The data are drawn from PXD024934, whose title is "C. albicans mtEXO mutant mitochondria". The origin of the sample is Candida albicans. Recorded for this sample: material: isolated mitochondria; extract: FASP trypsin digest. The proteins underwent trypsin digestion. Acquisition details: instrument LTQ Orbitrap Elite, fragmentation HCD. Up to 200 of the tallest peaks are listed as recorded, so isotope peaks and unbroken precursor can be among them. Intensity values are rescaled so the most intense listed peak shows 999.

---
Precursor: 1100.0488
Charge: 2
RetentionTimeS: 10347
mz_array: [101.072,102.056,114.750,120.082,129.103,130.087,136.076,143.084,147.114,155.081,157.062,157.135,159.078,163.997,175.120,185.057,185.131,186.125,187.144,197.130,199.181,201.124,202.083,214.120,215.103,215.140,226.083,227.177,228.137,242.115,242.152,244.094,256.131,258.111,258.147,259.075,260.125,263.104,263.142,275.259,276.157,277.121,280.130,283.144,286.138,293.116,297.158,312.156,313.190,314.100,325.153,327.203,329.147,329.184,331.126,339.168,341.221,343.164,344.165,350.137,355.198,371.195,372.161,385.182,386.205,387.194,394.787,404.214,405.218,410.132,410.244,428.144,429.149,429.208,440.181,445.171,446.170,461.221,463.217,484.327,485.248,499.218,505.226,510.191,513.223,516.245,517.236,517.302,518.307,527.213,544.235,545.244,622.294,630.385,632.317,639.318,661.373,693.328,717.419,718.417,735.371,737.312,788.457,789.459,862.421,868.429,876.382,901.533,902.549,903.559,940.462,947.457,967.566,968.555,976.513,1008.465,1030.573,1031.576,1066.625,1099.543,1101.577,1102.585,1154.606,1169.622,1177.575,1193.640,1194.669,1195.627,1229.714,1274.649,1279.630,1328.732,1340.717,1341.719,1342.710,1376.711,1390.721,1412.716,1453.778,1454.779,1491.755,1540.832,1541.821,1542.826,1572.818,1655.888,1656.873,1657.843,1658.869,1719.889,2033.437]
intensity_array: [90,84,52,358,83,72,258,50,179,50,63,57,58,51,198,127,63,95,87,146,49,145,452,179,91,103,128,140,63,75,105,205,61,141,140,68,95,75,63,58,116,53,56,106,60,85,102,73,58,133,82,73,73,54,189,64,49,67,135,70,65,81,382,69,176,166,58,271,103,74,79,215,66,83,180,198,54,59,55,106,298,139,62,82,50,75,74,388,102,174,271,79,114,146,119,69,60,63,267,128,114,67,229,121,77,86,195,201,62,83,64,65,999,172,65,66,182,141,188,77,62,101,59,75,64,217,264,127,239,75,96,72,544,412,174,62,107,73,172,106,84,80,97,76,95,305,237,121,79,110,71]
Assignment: SNENVDSIFYELASIIQEK (0.99)
Modified residues: none
Formula: C97H151N23O35
Theoretical neutral mass: 2198.0743 Da
Matched intensity: 42%
Backbone bonds with an ion: 17 of 18
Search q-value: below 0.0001
Protein: Ras-related protein SEC4 (SEC4, P0CY31)
Location: 160-178
Neutral mass: 2198.083 Da
Interpreted peaks: 101.072 immonium Q, 102.056 immonium E, 120.082 immonium F, 129.103 y1-H2O, 130.087 y1-NH3, 136.076 immonium Y, 147.114 y1, 185.057 b2-NH3, 202.083 b2, 258.147 y2-H2O, 276.157 y2, 314.100 b3-NH3, 325.153 int. ENV-H2O, 329.147 int. NVD, 331.126 b3, 343.164 int. ENV, 371.195 int. IQE, 386.205 y3-H2O, 387.194 y3-NH3, 404.214 y3, 405.218 y3 M+1, 428.144 b4-NH3, 429.149 b4-NH3 M+1, 440.181 int. FYE, 445.171 b4, 446.170 b4 M+1, 516.245 a5, 517.302 y4, 518.307 y4 M+1, 527.213 b5-NH3, 544.235 b5, 545.244 b5 M+1, 630.385 y5, 717.419 y6, 718.417 y6 M+1, 788.457 y7, 789.459 y7 M+1, 901.533 y8, 1030.573 y9, 1031.576 y9 M+1, 1193.640 y10, 1340.717 y11, 1341.719 y11 M+1, 1453.778 y12, 1454.779 y12 M+1, 1540.832 y13